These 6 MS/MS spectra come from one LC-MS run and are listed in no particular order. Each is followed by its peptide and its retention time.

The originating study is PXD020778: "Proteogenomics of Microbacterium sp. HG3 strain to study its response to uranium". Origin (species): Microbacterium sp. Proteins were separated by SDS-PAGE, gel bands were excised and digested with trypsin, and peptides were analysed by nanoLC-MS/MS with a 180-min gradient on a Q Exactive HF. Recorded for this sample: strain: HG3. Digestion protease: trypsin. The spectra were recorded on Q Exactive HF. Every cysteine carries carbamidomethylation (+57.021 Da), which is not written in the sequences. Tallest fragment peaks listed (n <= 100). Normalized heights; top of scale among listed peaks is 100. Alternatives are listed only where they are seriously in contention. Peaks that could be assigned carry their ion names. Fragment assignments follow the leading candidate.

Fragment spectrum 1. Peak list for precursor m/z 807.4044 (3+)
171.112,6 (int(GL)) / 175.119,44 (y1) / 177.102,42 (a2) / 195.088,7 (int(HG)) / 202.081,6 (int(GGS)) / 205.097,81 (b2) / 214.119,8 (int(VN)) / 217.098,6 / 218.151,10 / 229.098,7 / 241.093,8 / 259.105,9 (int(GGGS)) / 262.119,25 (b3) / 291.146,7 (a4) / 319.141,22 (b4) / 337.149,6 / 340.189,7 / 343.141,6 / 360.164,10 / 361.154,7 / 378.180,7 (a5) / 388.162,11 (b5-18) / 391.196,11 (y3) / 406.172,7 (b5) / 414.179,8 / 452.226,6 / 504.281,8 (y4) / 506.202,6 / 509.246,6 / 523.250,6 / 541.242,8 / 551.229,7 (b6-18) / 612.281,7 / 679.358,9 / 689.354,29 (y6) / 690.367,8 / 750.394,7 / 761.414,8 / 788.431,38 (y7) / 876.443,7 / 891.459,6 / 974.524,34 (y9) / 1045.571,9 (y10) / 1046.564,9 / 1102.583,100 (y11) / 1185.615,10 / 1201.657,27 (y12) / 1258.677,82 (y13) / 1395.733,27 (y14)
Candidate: FGGGSYAASGGLHGVGASVVNALSER
Match confidence: 99%
Elution time: 72.4 minutes

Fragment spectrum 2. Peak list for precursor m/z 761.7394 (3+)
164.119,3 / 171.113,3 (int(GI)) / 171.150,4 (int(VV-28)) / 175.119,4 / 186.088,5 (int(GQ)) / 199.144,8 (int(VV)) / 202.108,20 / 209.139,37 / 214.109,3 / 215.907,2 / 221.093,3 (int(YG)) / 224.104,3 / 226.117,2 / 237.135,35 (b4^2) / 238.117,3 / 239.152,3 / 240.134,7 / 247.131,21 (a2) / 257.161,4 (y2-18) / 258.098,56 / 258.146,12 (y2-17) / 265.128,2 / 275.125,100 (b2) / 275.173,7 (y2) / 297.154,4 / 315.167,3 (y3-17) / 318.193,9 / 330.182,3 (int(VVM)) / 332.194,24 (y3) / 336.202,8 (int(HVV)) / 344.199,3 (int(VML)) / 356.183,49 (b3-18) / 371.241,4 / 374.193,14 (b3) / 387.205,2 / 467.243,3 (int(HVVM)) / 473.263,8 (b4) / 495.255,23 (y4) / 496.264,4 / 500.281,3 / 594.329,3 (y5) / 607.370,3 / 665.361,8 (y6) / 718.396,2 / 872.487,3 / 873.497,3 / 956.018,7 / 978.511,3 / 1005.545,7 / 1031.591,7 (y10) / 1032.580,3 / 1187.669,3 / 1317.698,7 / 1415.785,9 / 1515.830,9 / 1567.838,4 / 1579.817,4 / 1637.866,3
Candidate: HHVVMLYTDRPGIVAVYGQK
Match confidence: 99%
Elution time: 44.1 minutes

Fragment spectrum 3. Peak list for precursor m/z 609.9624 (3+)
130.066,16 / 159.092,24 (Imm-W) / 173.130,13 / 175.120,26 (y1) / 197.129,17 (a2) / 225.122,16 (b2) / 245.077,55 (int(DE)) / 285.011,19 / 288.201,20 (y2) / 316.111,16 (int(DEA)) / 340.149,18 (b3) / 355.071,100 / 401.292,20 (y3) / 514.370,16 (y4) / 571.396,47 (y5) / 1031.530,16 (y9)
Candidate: (pyro)-QLDEAWAGENCGLLLR
Match confidence: 99%
Elution time: 112.3 minutes

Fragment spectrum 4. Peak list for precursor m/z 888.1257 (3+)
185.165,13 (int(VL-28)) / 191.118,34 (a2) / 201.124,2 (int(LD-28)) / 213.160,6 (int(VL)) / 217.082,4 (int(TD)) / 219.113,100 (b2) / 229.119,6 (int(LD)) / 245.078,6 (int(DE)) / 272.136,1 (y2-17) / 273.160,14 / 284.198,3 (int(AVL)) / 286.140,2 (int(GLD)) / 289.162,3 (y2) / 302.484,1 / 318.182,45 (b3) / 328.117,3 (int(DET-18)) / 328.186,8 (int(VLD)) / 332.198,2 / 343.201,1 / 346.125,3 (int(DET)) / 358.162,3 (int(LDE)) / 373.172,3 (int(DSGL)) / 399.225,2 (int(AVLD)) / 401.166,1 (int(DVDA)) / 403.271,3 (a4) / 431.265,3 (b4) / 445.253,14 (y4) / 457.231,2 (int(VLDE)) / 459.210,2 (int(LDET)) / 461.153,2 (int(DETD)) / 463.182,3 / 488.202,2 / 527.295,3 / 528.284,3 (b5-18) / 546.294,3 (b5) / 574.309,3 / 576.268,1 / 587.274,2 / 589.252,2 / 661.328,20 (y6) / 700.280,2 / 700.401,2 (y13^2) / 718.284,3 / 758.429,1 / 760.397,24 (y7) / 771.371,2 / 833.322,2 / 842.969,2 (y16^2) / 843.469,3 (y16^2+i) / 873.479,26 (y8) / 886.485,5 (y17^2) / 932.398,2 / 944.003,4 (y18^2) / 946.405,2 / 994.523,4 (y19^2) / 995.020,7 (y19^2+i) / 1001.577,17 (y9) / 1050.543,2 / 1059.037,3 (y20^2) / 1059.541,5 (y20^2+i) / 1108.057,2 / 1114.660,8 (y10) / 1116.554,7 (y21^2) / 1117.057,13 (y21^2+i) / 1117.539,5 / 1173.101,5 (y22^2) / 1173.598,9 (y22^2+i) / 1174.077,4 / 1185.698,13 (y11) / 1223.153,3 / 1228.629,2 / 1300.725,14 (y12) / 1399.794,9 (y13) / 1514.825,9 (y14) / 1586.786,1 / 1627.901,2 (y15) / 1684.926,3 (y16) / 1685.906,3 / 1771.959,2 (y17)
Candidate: FAVLDETDSGLDVDALKIVSEGVNR
Match confidence: 99%
Elution time: 104.6 minutes

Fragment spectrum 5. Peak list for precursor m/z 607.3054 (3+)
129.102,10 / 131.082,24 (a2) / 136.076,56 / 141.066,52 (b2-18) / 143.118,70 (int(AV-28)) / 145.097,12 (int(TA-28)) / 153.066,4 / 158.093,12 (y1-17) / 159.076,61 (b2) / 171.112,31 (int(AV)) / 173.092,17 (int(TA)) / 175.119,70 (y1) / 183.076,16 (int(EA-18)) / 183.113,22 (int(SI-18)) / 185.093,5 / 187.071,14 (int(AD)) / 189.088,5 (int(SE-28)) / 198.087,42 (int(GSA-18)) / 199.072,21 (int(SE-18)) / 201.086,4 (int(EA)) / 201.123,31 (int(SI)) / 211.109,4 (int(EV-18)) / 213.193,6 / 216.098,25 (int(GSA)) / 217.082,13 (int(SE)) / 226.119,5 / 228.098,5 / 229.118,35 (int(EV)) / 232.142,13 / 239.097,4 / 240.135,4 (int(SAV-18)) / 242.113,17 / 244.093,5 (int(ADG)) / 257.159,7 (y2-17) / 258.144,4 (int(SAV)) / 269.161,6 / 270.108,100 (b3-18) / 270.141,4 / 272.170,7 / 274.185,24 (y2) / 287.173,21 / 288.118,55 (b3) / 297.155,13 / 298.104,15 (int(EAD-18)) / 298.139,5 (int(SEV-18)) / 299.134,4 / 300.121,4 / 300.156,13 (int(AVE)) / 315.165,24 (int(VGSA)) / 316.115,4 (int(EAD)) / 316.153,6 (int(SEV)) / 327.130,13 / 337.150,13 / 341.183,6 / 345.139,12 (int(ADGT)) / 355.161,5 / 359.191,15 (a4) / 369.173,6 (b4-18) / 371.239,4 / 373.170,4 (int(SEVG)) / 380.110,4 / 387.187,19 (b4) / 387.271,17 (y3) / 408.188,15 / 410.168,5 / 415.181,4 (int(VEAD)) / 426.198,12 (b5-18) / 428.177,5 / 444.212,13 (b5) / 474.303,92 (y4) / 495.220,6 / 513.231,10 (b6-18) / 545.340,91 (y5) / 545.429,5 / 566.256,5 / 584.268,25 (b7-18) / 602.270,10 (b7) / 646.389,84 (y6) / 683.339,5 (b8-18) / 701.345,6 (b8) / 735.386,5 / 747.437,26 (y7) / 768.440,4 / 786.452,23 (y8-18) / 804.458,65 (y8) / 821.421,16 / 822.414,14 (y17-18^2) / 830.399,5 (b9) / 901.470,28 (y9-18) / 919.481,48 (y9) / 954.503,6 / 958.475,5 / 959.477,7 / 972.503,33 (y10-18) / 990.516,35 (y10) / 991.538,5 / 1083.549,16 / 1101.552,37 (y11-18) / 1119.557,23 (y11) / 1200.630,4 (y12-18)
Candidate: ASEVGSAVEADGTTASIVR
Match confidence: 99%
Elution time: 45.1 minutes

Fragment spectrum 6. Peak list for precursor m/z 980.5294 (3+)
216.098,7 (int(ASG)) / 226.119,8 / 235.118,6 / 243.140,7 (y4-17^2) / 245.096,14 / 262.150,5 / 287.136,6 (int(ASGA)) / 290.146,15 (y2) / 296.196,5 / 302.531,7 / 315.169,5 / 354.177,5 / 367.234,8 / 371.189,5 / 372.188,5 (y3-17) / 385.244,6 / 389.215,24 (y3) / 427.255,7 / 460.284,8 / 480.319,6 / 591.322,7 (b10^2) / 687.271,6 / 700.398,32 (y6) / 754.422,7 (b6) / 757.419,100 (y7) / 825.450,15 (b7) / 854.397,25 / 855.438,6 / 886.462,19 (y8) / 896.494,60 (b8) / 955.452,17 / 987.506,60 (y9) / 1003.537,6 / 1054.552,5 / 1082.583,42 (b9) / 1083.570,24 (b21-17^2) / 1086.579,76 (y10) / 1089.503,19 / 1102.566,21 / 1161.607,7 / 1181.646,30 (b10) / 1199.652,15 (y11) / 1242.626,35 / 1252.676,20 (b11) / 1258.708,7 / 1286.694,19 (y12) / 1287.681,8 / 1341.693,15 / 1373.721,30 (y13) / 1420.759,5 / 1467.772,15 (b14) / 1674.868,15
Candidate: RINEQLAAWVASGAVSSIVTEGPTIVDR
Match confidence: 99%
Elution time: 106.4 minutes